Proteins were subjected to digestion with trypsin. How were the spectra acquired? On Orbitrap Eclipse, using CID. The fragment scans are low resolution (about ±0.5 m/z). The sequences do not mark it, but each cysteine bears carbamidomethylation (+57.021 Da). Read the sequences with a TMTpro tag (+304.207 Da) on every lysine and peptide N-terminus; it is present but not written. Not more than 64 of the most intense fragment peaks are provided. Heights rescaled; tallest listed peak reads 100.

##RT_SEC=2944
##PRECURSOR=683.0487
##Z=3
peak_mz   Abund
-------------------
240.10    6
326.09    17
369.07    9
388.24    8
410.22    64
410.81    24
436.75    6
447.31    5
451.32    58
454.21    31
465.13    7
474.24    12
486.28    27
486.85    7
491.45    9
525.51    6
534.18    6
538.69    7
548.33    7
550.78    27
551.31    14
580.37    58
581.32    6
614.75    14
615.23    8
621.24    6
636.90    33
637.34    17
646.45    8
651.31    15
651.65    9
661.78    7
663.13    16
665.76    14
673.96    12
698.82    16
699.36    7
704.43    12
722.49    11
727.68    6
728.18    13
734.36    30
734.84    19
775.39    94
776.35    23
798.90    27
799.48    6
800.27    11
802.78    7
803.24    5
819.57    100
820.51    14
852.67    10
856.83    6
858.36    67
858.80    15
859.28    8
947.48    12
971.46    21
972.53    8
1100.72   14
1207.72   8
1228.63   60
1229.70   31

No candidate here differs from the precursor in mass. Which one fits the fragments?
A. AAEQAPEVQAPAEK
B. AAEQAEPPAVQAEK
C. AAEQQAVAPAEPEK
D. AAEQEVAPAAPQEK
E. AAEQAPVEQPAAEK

Choice E (AAEQAPVEQPAAEK).

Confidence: 0.99
Annotation:
  451.32 y1
  580.37 y2
  651.31 y3
  722.49 y4
  819.57 y5
  410.22 y5^2
  947.48 y6
  474.24 y6^2
  538.69 y7^2
  636.90 y9^2
  447.31 b2
  704.43 b4
  775.39 b5
  971.46 b7
  486.28 b7^2
  1100.72 b8
  550.78 b8^2
  1228.63 b9
  614.75 b9^2
  698.82 b11^2
  734.36 b12^2
  798.90 b13^2
  548.33 a3
  581.32 y2 isotope
  776.35 b5 isotope
  820.51 y5 isotope
  972.53 b7 isotope
  1229.70 b9 isotope